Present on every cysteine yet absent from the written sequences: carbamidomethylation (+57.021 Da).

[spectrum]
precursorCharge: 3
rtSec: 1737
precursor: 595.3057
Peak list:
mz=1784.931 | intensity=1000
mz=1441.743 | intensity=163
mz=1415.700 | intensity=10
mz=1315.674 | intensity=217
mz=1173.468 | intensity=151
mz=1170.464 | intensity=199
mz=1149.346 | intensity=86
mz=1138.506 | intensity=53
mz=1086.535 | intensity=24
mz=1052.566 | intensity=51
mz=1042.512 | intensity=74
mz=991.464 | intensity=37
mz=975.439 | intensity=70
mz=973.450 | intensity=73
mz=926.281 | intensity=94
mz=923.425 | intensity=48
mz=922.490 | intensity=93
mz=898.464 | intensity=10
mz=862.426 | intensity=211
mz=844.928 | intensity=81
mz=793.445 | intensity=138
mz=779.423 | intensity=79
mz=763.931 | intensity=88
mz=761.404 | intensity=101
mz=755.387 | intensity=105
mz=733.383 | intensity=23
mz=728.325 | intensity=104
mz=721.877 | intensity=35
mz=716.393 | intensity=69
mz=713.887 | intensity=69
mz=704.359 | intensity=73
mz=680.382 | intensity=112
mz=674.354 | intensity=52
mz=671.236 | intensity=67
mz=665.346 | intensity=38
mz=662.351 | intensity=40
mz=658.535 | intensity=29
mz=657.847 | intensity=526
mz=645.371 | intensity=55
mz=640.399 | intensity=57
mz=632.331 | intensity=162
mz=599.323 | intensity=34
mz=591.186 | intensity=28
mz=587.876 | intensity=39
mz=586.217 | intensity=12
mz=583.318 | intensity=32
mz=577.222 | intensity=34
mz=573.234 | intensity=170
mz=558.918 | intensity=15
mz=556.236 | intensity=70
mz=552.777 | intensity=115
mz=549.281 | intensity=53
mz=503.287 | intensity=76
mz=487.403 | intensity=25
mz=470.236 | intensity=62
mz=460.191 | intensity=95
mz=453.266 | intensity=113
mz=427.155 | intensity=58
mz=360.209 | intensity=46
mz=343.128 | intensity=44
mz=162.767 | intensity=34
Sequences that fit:
  PMLQPLLEETEEAKR | 0.99
Calculated mass: 1782.9186 Da; Error: -13.1 ppm; Cleavages seen: 8 of 14; Protein match: Membrane insertase YidC/Oxa/ALB C-terminal domain-containing protein (PDIGIT_LOCUS2629, A0A9W4U493); Residues: 241-255; Organism: Periconia digitata; Neutral mass: 1782.895 Da; Stretches of unproven order: P1-L3, P5-L6, E12-R15
Marked peaks: 657.847 -> y11++; 862.426 -> y7; 632.331 -> y5; 793.445 -> b7; 552.777 -> y9++; 453.266 -> PLLE internal; 680.382 -> b6; 922.490 -> b8; 503.287 -> y4; 973.450 -> y8-H2O; 470.236 -> b4; 549.281 -> b5-H2O; 991.464 -> y8; 721.877 -> y12++; 1086.535 -> y9-H2O; 733.383 -> y6

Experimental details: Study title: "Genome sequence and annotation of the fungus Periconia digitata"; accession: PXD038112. Sample from Periconia digitata. Sample conditions: strain: Y3 (CNCM I-4278); material: mycelium. Digestion protease: trypsin. MS instrument: timsTOF Pro.